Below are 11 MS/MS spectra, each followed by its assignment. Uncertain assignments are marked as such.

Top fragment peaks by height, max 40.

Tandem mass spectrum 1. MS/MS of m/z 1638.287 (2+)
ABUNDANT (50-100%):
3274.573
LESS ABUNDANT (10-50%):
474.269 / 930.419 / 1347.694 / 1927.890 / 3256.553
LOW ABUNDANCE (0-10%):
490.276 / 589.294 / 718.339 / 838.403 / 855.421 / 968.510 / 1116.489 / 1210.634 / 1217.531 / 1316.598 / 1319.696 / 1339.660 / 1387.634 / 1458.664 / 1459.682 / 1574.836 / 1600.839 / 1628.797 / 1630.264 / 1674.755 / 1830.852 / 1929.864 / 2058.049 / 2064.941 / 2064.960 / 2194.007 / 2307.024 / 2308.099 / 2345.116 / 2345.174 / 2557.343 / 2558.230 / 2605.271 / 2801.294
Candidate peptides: {"IGAGEIENALLEHPGVSEAAVTGEPDEDLGER at M+1": "99%"}
Chemical formula: C138H220N38O54; Cleavages seen: 17 of 31; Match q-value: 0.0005; Source protein: Long-chain-fatty-acid--CoA ligase (lcfB7, A0ABY3ZCG6); Taxon: Streptomyces rimosus; Stretches of unproven order: I1-E7, N8-A9, G15-V16, S17-E18, G23-E24, P25-D26, L29-R32
Explained peaks: y4 = 474.269; y5 = 589.294; y6 = 718.339; b9-NH3 = 838.403; b9 = 855.421; y8 = 930.419; b10 = 968.510; y10 = 1116.489; b12 = 1210.634; y11 = 1217.531; y12 = 1316.598; a13 = 1319.696; b13 = 1347.694; y13 = 1387.634; y14 = 1458.664; b16 = 1600.839; precursor-H2O++ = 1628.797; y16 = 1674.755; y18 = 1830.852; y19 = 1927.890; b21 = 2058.049; y20 = 2064.941; y21 = 2194.007; b24 = 2345.174; y25 = 2605.271; b28 = 2801.294; precursor = 3274.573

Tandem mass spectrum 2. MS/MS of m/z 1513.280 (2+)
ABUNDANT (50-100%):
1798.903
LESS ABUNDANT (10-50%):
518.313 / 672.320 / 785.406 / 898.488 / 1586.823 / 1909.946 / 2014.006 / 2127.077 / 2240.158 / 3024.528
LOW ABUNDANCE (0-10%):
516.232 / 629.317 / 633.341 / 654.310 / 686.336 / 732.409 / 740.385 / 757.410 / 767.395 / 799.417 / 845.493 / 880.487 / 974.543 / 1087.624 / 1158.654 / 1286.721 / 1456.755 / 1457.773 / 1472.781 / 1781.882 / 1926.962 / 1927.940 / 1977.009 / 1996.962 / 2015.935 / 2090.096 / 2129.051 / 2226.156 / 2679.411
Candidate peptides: {"LGVDTDALILSQPDNGEQALEIVDMLVR at M+1": "99%"}
Chemical formula: C130H218N34O46S; Cleavages seen: 16 of 27; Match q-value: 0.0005; Source protein: Protein RecA (recA, A0ABY3YXJ4); Taxon: Streptomyces rimosus; Stretches of unproven order: L1-A7, P13-D14, G16-E17, M25-R28
Explained peaks: y4 = 518.313; y5 = 633.341; b7-H2O = 654.310; b7 = 672.320; y6 = 732.409; a8 = 757.410; b8-H2O = 767.395; b8 = 785.406; y7 = 845.493; b9-H2O = 880.487; b9 = 898.488; y8 = 974.543; y9 = 1087.624; y10 = 1158.654; y11 = 1286.721; y13 = 1472.781; y14 = 1586.823; y16-NH3 = 1781.882; y16 = 1798.903; y17-NH3 = 1909.946; y17 = 1926.962; y18-NH3 = 1996.962; y18 = 2014.006; y19 = 2127.077; y20 = 2240.158

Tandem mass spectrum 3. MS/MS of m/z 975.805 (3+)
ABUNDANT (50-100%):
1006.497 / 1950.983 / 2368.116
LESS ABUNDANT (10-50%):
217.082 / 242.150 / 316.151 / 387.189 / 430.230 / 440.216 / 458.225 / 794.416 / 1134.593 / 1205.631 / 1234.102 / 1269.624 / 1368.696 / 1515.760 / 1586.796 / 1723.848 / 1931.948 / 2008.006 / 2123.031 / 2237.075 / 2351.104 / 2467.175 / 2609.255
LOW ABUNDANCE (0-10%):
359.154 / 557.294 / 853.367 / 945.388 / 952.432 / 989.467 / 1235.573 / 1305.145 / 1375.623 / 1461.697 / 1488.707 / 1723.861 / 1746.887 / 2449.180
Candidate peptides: {"TDVAAVMNDGNLHAFYAKPDGTLQYGR at M+1": "99%"}
Chemical formula: C128H194N36O41S; Cleavages seen: 17 of 26; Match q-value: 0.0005; Source protein: Trypsin (SRIMR7_00110, A0ABY3YS49); Taxon: Streptomyces rimosus; Stretches of unproven order: T1-D2, N11-L12, P19-D20, G21-R27
Explained peaks: b2 = 217.082; LQ internal = 242.150; b3 = 316.151; b4 = 387.189; a5 = 430.230; b5-H2O = 440.216; b5 = 458.225; b6 = 557.294; y7 = 794.416; y9-NH3 = 989.467; y9 = 1006.497; y10 = 1134.593; y11 = 1205.631; y22++ = 1234.102; y23++ = 1269.624; y24++ = 1305.145; y12 = 1368.696; y13 = 1515.760; y14 = 1586.796; y15 = 1723.861; y17 = 1950.983; y18 = 2008.006; y19 = 2123.031; y20 = 2237.075; y21-NH3 = 2351.104; y21 = 2368.116; y22-H2O = 2449.180; y22 = 2467.175; y24 = 2609.255

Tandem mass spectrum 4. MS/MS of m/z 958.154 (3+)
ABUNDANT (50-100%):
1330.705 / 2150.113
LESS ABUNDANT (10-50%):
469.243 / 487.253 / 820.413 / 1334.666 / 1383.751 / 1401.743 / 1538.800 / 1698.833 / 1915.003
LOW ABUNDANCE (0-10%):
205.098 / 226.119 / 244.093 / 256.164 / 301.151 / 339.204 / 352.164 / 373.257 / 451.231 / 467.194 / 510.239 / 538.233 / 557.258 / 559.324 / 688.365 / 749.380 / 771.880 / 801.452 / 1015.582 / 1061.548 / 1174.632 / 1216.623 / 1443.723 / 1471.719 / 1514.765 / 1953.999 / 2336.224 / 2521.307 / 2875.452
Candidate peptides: {"GFFDAGKPVAAIC[Carbamidomethyl]HAPW[Dioxidation]TLIEADVVR": "90%"}
Chemical formula: C131H198N34O37S; Cleavages seen: 16 of 25; Source protein: Cysteine protease YraA (yraA1, A0ABY3YVX8); Taxon: Streptomyces rimosus; Stretches of unproven order: G1-F2, G6-K7, P8-V9, P16-W17, T18-L19, A22-D23, V24-R26
Explained peaks: b2 = 205.098; DAG internal = 244.093; PVAA internal = 339.204; b3 = 352.164; y3 = 373.257; b9-H2O++ = 451.231; b4 = 467.194; a5 = 510.239; b5 = 538.233; y5 = 559.324; y6 = 688.365; b15++ = 771.880; y7 = 801.452; y9 = 1015.582; b11 = 1061.548; b12 = 1174.632; y10-NH3 = 1216.623; y11 = 1330.705; b13 = 1334.666; y12 = 1401.743; a14 = 1443.723; b14 = 1471.719; y13 = 1538.800; y14 = 1698.833; y17 = 1953.999; y19 = 2150.113; y23 = 2521.307

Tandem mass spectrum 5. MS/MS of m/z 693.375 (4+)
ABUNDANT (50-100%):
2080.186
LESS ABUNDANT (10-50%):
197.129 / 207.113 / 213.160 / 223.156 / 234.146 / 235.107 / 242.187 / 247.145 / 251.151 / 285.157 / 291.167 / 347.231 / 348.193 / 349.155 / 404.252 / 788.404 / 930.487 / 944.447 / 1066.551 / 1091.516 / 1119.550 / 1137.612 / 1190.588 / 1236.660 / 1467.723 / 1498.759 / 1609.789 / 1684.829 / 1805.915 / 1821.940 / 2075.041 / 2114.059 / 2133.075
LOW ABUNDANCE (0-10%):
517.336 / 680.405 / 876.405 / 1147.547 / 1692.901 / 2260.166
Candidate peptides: no confident match

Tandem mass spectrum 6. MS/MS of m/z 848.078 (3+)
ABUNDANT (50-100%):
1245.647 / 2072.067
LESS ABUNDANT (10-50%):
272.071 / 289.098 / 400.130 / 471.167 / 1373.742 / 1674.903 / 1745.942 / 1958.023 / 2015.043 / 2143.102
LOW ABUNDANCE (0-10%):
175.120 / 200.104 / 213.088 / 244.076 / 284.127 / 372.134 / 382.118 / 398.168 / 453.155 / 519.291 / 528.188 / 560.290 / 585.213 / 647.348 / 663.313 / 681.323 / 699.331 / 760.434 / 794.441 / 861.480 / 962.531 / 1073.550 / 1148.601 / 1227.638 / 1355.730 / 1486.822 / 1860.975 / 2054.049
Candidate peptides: {"C[Pyro-carbamidomethyl]GAQAGGPDASTIKPGETTIQGSVTR": "70%"}
Explained peaks: y1 = 175.120; AQ internal = 200.104; PD internal = 213.088; a3 = 244.076; b3 = 272.071; PDA internal = 284.127; a4 = 372.134; b4-H2O = 382.118; b4 = 400.130; b5-H2O = 453.155; b5 = 471.167; y5 = 519.291; b6 = 528.188; b7 = 585.213; y6 = 647.348; y7 = 760.434; y15++ = 794.441; y8 = 861.480; y9 = 962.531; y11 = 1148.601; y12-H2O = 1227.638; y12 = 1245.647; y13-H2O = 1355.730; y13 = 1373.742; y14 = 1486.822; y16 = 1674.903; y17 = 1745.942; y18 = 1860.975; y19 = 1958.023; y20 = 2015.043; y21-H2O = 2054.049; y21 = 2072.067; y22 = 2143.102

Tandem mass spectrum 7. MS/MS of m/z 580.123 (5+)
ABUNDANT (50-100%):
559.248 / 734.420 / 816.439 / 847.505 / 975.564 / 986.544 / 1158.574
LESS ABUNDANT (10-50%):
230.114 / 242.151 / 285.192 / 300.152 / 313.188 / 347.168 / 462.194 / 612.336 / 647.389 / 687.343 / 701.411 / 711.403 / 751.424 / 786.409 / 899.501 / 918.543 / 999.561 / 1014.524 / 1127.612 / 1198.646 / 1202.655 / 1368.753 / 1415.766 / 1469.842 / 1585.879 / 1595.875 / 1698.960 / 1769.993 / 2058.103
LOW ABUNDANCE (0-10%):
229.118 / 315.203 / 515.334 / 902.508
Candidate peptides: {"DGKPTLVKPEHVNLGLAIDLVKPN[Deamidated]GDR": "99%"}
Chemical formula: C128H214N36O40; Cleavages seen: 17 of 26; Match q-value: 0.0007; Source protein: Multifunctional 2-oxoglutarate metabolism enzyme (kgd, A0ABY3YYC2); Taxon: Streptomyces rimosus; Stretches of unproven order: D1-L6, P9-H11, G25-R27
Explained peaks: ID internal = 229.118; GLA internal = 242.151; y3 = 347.168; y4 = 462.194; y5 = 559.248; b6 = 612.336; y6 = 687.343; b7 = 711.403; y7 = 786.409; y8 = 899.501; b9-H2O = 918.543; b19++ = 999.561; y9 = 1014.524; y10 = 1127.612; y11 = 1198.646; b11 = 1202.655; y13 = 1368.753; b13 = 1415.766; b15 = 1585.879; y15 = 1595.875; b16 = 1698.960; b17 = 1769.993; y19 = 2058.103

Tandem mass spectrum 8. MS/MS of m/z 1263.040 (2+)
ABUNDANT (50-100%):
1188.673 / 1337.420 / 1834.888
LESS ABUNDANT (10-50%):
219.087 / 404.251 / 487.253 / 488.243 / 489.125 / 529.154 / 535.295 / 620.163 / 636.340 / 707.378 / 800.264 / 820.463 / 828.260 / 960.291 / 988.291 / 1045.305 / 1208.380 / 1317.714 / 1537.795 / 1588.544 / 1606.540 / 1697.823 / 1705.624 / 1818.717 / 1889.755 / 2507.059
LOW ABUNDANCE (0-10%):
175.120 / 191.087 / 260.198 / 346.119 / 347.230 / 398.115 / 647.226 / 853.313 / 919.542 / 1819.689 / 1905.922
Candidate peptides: {"C[Carbamidomethyl]AN[Ammonia-loss]C[Carbamidomethyl]MAHC[Carbamidomethyl]GYEPTAVLATMGSLK": "70%"}
Explained peaks: y2 = 260.198; y3 = 347.230; y4 = 404.251; b4 = 489.125; y5 = 535.295; b5 = 620.163; y6 = 636.340; y7 = 707.378; a7 = 800.264; y8 = 820.463; b7 = 828.260; b15++ = 853.313; y9 = 919.542; a8 = 960.291; b8 = 988.291; b9 = 1045.305; y12 = 1188.673; b10 = 1208.380; y13 = 1317.714; b11 = 1337.420; y15 = 1537.795; b14-H2O = 1588.544; b14 = 1606.540; y16 = 1697.823; b15 = 1705.624; b16 = 1818.717; y17 = 1834.888; b17 = 1889.755; y18 = 1905.922

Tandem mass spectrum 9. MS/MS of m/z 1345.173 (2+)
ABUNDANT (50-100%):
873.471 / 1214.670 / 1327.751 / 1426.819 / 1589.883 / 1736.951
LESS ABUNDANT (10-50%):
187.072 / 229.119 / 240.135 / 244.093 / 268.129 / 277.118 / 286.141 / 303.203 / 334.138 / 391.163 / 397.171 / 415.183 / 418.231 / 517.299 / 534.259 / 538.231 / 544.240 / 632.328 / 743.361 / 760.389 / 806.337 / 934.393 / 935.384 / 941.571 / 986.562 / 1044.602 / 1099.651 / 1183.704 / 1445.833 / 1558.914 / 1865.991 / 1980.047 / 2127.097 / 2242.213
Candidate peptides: {"EGVEFFNEFYVLDLLLQDVDGVK at M+1": "99%"}
Chemical formula: C126H186N26O39; Cleavages seen: 18 of 22; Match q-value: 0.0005; Source protein: Succinate dehydrogenase flavoprotein subunit (sdhA2, A0ABY3Z053); Taxon: Streptomyces rimosus; Stretches of unproven order: E1-G2, D13-L14, G21-K23
Explained peaks: b2 = 187.072; VE internal = 229.119; NE internal = 244.093; b3-H2O = 268.129; EF internal = 277.118; b3 = 286.141; y3 = 303.203; FNE internal = 391.163; b4-H2O = 397.171; b4 = 415.183; y4 = 418.231; y5 = 517.299; EFFN internal = 538.231; b5-H2O = 544.240; y6 = 632.328; y7-NH3 = 743.361; y7 = 760.389; b7-NH3 = 806.337; y8 = 873.471; b8-H2O = 934.393; b8-NH3 = 935.384; y9 = 986.562; y11 = 1214.670; y12 = 1327.751; y13 = 1426.819; y14 = 1589.883; y15 = 1736.951; y16 = 1865.991; y17 = 1980.047; y18 = 2127.097

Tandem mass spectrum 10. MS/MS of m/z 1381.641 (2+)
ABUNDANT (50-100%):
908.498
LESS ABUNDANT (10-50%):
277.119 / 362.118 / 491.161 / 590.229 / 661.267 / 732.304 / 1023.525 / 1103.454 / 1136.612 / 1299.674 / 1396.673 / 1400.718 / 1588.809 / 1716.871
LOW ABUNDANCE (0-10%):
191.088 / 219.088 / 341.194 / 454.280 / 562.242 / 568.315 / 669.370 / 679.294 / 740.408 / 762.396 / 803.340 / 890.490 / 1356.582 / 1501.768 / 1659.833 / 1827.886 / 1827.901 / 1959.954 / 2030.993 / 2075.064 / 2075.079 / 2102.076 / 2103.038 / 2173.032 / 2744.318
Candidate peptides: {"C[Pyro-carbamidomethyl]AFEVAAADQGASTTYLDPAASQIGHK": "70%"}
Explained peaks: FE internal = 277.119; y3 = 341.194; b3 = 362.118; y4 = 454.280; b4 = 491.161; PAASQI internal = 568.315; b5 = 590.229; b6 = 661.267; y6 = 669.370; b7 = 732.304; y7 = 740.408; b8 = 803.340; y9-H2O = 890.490; y9 = 908.498; y10 = 1023.525; b11 = 1103.454; y11 = 1136.612; y12 = 1299.674; y13 = 1400.718; y14 = 1501.768; y15 = 1588.809; y16 = 1659.833; y17 = 1716.871; y18-NH3 = 1827.886; y19 = 1959.954; y20 = 2030.993

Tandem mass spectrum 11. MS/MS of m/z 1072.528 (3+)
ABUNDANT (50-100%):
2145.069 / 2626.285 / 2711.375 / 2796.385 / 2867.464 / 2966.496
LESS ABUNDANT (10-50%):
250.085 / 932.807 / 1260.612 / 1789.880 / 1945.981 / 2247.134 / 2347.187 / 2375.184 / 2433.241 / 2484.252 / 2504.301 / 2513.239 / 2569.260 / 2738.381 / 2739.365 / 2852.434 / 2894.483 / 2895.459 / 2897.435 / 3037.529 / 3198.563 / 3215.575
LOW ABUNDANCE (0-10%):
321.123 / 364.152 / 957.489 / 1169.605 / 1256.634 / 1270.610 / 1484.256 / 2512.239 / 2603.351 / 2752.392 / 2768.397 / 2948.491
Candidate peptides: {"FTDVPARPVGEAGTYLDRPGFQHGGIGVAAC[Carbamidomethyl]": "98%"}
Chemical formula: C142H215N41O43S; Cleavages seen: 14 of 30; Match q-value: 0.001; Source protein: Acyl-CoA dehydrogenase, middle domain (SRIMR7_00525, A0ABY3YSB8); Taxon: Streptomyces rimosus; Stretches of unproven order: F1-D3, V4-E11, A12-D17, P19-F21
Explained peaks: y2 = 250.085; y3 = 321.123; b3 = 364.152; b11 = 1169.605; b23++ = 1256.634; y13 = 1270.610; b17 = 1789.880; b18 = 1945.981; b21 = 2247.134; a22 = 2347.187; b22 = 2375.184; a23 = 2484.252; b23 = 2512.239; b24 = 2569.260; b25 = 2626.285; a26 = 2711.375; b26 = 2739.365; a27 = 2768.397; b27 = 2796.385; y28 = 2852.434; a28 = 2867.464; b28 = 2895.459; b29-H2O = 2948.491; b29 = 2966.496; b30 = 3037.529; precursor = 3215.575

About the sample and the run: Origin (species): Streptomyces rimosus subsp. rimosus. Digestion of the proteins employed trypsin. The measurements were made on Q Exactive HF. The peak lists were processed by MaxQuant, which moves fragments of known charge to their 1+ m/z.